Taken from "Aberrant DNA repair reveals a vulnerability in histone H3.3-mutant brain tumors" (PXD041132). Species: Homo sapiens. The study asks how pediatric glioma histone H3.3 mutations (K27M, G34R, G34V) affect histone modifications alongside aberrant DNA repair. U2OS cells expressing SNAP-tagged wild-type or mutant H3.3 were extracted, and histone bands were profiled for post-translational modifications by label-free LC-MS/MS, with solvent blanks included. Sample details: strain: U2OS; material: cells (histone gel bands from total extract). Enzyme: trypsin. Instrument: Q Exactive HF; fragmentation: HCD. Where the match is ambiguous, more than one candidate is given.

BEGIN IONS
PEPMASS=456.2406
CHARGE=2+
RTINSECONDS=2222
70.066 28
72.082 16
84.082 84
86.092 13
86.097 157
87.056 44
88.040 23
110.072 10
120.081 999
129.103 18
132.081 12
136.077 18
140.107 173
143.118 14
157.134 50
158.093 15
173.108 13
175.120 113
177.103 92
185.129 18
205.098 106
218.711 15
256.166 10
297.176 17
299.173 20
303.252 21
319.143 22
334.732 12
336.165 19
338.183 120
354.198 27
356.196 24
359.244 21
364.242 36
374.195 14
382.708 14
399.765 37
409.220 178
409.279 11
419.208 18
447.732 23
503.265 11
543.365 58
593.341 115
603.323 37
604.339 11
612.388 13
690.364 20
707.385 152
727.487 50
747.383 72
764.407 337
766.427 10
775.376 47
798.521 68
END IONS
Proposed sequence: FGNK[+56.0262]AYR (0.90)
PTMs: propionylation on K4; Chemical formula: C42H62N12O11; Mass error: +0.6 ppm; Explained intensity: 70%; Cleavages seen: 6 of 6; Observed mass: 910.467 Da; Residues the ladder does not order: none
Annotation: 87.056 = imm(N) | 120.081 = imm(F) | 136.077 = imm(Y) | 158.093 = y1-NH3 | 175.120 = y1 | 177.103 = a2 | 205.098 = b2 | 256.166 = int(K[+56.0262]A) | 297.176 = y4 2+ | 299.173 = int(NK[+56.0262]) | 319.143 = b3 | 338.183 = y2 | 354.198 = y5 2+ | 356.196 = int(GNK[+56.0262]) | 374.195 = y6-NH3 2+ | 382.708 = y6 2+ | 409.220 = y3 | 447.732 = precursor-NH3 2+ | 503.265 = b4 | 593.341 = y4 | 690.364 = y5-NH3 | 707.385 = y5 | 747.383 = y6-NH3 | 764.407 = y6